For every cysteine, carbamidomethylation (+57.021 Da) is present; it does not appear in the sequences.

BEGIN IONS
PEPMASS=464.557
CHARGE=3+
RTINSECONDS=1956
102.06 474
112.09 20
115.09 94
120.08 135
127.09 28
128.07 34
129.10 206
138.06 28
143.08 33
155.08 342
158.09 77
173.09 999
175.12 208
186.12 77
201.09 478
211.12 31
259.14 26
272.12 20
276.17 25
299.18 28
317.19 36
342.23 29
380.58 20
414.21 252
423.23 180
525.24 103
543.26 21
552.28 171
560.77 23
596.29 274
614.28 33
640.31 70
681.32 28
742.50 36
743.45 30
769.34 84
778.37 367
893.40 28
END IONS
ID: AEAARDPEEFTR, firm
Formula: C58H90N18O22
Bonds covered: 9 of 11
From protein: Urocanate hydratase (hutU, A0AAJ6ANV2)
Neutral mass: 1390.649 Da
Fragment annotation: imm E = 102.06 | imm R-NH3 = 112.09 | AA-CO internal = 115.09 | imm F = 120.08 | AA internal = 143.08 | y1-NH3 = 158.09 | a2 = 173.09 | y1 = 175.12 | b2 = 201.09 | y2-NH3 = 259.14 | b3 = 272.12 | y2 = 276.17 | AAR internal = 299.18 | AARD internal = 414.21 | y3 = 423.23 | y4 = 552.28 | y9(2+) = 560.77 | y10(2+) = 596.29 | b6 = 614.28 | y5 = 681.32 | y6 = 778.37 | y7 = 893.40

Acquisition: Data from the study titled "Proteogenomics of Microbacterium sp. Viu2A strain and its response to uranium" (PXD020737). organism=Microbacterium sp. The sample: strain: Viu2A. For digestion, trypsin was used. Recorded on Q Exactive HF.